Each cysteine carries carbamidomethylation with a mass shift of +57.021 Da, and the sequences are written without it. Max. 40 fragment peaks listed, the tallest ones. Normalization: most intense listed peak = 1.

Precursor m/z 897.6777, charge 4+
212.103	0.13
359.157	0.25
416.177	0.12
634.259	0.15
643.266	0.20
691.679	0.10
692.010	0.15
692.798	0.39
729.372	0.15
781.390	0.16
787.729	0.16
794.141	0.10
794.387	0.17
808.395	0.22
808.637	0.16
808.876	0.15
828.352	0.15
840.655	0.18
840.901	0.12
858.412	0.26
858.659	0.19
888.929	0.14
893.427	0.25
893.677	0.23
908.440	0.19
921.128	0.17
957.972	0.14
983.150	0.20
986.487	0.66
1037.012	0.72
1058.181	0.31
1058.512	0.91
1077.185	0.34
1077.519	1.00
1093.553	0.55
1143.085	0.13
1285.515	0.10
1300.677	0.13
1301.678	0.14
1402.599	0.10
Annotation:
- y13^2, 794.387
- y15^2 +DI, 908.440
- y16^2 +V, 957.972
- y17^2 +G, 986.487
- y18^2 +T, 1037.012
- y18^3, 691.679
- y19^2 +I, 1093.553
- y19^3, 729.372
- y20^2 +V, 1143.085
- y29^3, 1058.181
- y30^3 +G, 1077.185
- b4, 359.157
- b5 +G, 416.177
- b15, 1402.599
- b3-H2O, 212.103
- b14-H2O, 1285.515
- prec-NH3^4, 893.427
- y18^3 isotope, 692.010
- prec-NH3^4 isotope, 893.677
- y29^3 isotope, 1058.512
- y30^3 isotope, 1077.519
Rank 1: ASAEGPEGEGTESTVITGVDIVM(ox)NHHLQETSFTK, fairly confident
Mods: oxidation on M23 | Calculated mass: 3586.6733 Da | Mass error: +2.3 ppm | Bond coverage: 9 of 33 | Protein match: Translationally-controlled tumor protein (TPT1, P13693) | Position in protein: 52-85

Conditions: In terms of species, the sample is from Homo sapiens. MS/MS fragmentation: HCD.